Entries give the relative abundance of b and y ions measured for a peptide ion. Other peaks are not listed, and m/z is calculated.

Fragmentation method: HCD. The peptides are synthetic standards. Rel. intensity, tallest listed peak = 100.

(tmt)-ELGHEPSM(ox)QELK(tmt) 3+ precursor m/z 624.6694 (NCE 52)
333.6923 16 b4^2+
359.2128 66 b1
376.2757 43 y1
398.2136 8 b5^2+
446.7399 4 b6^2+
472.2969 39 b2
489.3598 23 y2
529.3184 100 b3
618.4024 9 y3
666.3773 14 b4
746.4610 4 y4
795.4199 4 b5

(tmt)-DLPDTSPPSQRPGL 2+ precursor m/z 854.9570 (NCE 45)
286.1761 10 y3
345.1971 100 b1
442.2773 2 y4
458.2812 20 b2
555.3340 1 b3
570.3358 2 y5
670.3609 15 b4
754.4206 4 y7
771.4086 4 b5
851.4734 7 y8
858.4406 4 b6
938.5054 3 y9
1039.5531 8 y10
1251.6328 4 y12
1364.7168 2 y13

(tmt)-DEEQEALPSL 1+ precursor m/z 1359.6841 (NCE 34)
316.1867 4 y3
345.1971 11 b1
474.2397 10 b2
603.2823 16 b3
731.3409 19 b4
860.3835 68 b5
931.4206 100 b6
1044.5046 45 b7

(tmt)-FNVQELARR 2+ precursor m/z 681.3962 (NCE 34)
175.1190 100 y1
331.2201 2 y2
377.2386 8 b1
491.2816 8 b2
493.2805 2 y8^2+
515.3412 6 y4
590.3500 7 b3
594.3403 21 b8^2+
644.3839 2 y5
718.4086 6 b4
772.4424 4 y6
847.4511 14 b5
871.5108 1 y7
960.5352 6 b6
985.5538 3 y8
1031.5723 7 b7
1187.6735 26 b8

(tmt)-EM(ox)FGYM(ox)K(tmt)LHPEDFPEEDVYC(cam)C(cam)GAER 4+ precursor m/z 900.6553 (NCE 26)
175.1190 4 y1
432.2201 10 y4
458.1760 11 y7^2+
543.2841 13 b9^3+
592.2508 17 y5
618.6492 10 b11^3+
656.9915 32 b12^3+
689.3510 4 b7^2+
706.0143 59 b13^3+
738.3652 14 b14^3+
742.7927 44 y12^2+
745.8930 14 b8^2+
752.2814 48 y6
781.3795 23 b15^3+
814.4225 68 b9^2+
816.3268 6 y13^2+
824.3936 24 b16^3+
862.7360 88 b17^3+
895.7587 100 b18^3+
915.3447 89 y7
950.1132 25 b19^3+
984.9836 23 b12^2+
986.8880 36 y16^2+
1003.4567 12 b20^3+
1014.4131 24 y8
1058.5178 48 b13^2+
1129.4401 28 y9
1171.5656 10 b15^2+
1258.4827 18 y10
1293.6003 16 b17^2+
1343.1345 15 b18^2+
1387.5253 14 y11
1484.5780 37 y12
1631.6465 6 y13

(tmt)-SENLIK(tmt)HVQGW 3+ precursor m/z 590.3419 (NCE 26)
205.0972 8 y1
262.1186 4 y2
390.1772 17 y3
446.2448 4 b2
489.2456 4 y4
492.2849 4 y6^2+
548.8269 2 y7^2+
560.2878 11 b3
572.3605 94 b6^2+
605.3689 2 y8^2+
626.3045 20 y5
640.8900 96 b7^2+
673.3718 20 b4
690.4242 100 b8^2+
754.4535 8 b9^2+
782.9642 4 b10^2+
786.4559 6 b5
983.5624 18 y6

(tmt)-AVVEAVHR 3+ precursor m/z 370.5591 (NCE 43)
156.5926 6 y2^2+
175.1190 38 y1
206.1268 1 y3^2+
301.2073 100 b1
312.1779 18 y2
400.2757 71 b2
411.2463 8 y3
482.2834 9 y4
499.3441 16 b3
611.3260 3 y5
628.3867 7 b4

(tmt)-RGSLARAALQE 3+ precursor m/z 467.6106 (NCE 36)
148.0604 55 y1
193.6393 11 b1^2+
222.1500 6 b2^2+
265.6660 9 b3^2+
276.1190 6 y2
322.2081 4 b4^2+
357.7266 4 b5^2+
386.2713 2 b1
435.7772 13 b6^2+
471.2957 13 b7^2+
506.8143 51 b8^2+
563.3563 100 b9^2+
627.3856 40 b10^2+
758.4155 4 y7
958.5316 2 y9

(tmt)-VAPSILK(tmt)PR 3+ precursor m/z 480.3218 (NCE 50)
175.1190 52 y1
272.1717 41 y2
315.2184 2 y3^2+
329.2386 84 b1
371.7605 2 y4^2+
400.2757 100 b2
428.3025 3 y5^2+
471.8185 3 y6^2+
497.3285 8 b3
520.3449 9 y7^2+
555.8635 2 y8^2+
584.3605 48 b4
629.4296 5 y3
697.4446 9 b5
742.5137 8 y4
810.5287 3 b6
855.5977 4 y5
942.6298 9 y6
1039.6825 7 y7
1110.7196 4 y8

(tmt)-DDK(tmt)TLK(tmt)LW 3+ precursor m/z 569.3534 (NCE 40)
205.0972 19 y1
318.1812 6 y2
345.1971 54 b1
409.2446 17 b3^2+
459.7685 26 b4^2+
460.2241 92 b2
516.3105 25 b5^2+
623.9180 100 y6^2+
675.4391 25 y3
681.4315 55 y7^2+
694.9395 9 b6^2+
788.5232 14 y4
889.5709 12 y5
918.5297 4 b4
1031.6138 4 b5

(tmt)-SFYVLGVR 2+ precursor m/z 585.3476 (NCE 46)
175.1190 72 y1
274.1874 5 y2
317.2022 31 b1
331.2088 12 y3
444.2929 10 y4
464.2707 63 b2
543.3613 7 y5
627.3340 100 b3
706.4246 8 y6
726.4024 46 b4
839.4865 10 b5
853.4930 6 y7
896.5079 8 b6

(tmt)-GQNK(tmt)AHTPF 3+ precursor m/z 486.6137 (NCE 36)
166.0863 3 y1
263.1390 68 y2
287.1917 2 b1
364.1867 5 y3
415.2502 8 b2
443.7792 44 b4^2+
479.2977 100 b5^2+
529.2932 4 b3
547.8272 58 b6^2+
598.3510 8 b7^2+
886.5511 3 b4
957.5882 4 b5

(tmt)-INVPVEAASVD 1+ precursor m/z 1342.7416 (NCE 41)
343.2543 36 b1
457.2972 100 b2
556.3656 24 b3
653.4184 3 b4
752.4868 4 b5
881.5294 5 b6
952.5665 2 b7